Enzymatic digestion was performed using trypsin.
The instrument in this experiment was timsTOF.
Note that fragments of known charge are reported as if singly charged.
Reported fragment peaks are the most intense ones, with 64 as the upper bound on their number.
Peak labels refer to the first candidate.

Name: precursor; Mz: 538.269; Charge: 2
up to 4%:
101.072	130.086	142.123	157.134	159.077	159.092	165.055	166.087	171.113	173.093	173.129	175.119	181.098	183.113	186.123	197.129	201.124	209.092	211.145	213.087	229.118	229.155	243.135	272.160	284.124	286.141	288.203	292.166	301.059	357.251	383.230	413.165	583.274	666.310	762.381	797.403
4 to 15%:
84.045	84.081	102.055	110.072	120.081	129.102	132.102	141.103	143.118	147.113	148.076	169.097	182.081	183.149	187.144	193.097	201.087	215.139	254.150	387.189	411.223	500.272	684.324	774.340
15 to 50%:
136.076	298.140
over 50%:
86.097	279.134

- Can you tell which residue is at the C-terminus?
  Tyrosine (Y)

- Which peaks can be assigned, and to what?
  y1 +Y at 182.081; y2 +P at 279.134; b2 +IT at 215.139; b3 +G at 272.160; b5 +LD at 500.272; b8 +PAE at 797.403; b2-H2O at 197.129; b3-H2O at 254.150; a2 at 187.144; internal PA-CO at 141.103; internal GL-CO at 143.118; internal TG at 159.077; internal PA at 169.097; internal GL at 171.113; internal AE-CO at 173.093; internal AE at 201.087; internal LD-CO at 201.124; internal DP at 213.087; internal LD at 229.118; internal DPA at 284.124; internal GLD at 286.141; internal PAE at 298.140; internal TGLD at 387.189; internal DPAE at 413.165; imm. E-H2O at 84.045; imm. L/I at 86.097; imm. E at 102.055; imm. Y at 136.076

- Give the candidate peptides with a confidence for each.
    ITGLDPAEPY	0.98

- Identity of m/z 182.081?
  The annotation at m/z 182.081 is y1, which stands for the last residue (Y), charge 1+.

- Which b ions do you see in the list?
  b2, b3, b5 and b8.

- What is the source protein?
  Pancreatic triacylglycerol lipase (Pnlip, Q6P8U6), residues 189 to 198.